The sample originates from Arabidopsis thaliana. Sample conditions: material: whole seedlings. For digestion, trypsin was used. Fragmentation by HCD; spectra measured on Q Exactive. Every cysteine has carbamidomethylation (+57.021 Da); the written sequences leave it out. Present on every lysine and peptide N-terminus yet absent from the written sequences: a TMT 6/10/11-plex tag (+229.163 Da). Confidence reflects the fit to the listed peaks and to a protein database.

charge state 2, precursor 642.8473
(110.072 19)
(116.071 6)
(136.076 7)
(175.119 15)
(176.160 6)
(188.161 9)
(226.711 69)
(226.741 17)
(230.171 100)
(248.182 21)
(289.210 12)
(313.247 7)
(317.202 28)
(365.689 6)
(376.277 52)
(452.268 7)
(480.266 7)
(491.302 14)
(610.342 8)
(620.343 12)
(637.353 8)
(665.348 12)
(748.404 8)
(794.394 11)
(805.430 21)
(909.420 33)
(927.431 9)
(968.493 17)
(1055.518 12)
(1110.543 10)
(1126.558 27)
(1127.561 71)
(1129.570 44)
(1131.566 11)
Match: SYGQEDK
Probability: 0.90
Modified residues: only the fixed ones
Molecular formula: C50[13C]8H91N11[15N]2O19
Monoisotopic mass: 1283.6763 Da
Mass error: +2.9 ppm
Intensity explained: 49%
Bond coverage: 6 of 6
Neutral mass: 1283.680 Da
Order taken from the database: none
Assigned peaks:
m/z 136.076: Y immonium
m/z 230.171: cleaved tag
m/z 289.210: a1
m/z 317.202: b1
m/z 376.277: y1
m/z 452.268: a2
m/z 480.266: b2
m/z 491.302: y2
m/z 620.343: y3
m/z 637.353: a4
m/z 665.348: b4
m/z 748.404: y4
m/z 794.394: b5
m/z 805.430: y5
m/z 909.420: b6
m/z 968.493: y6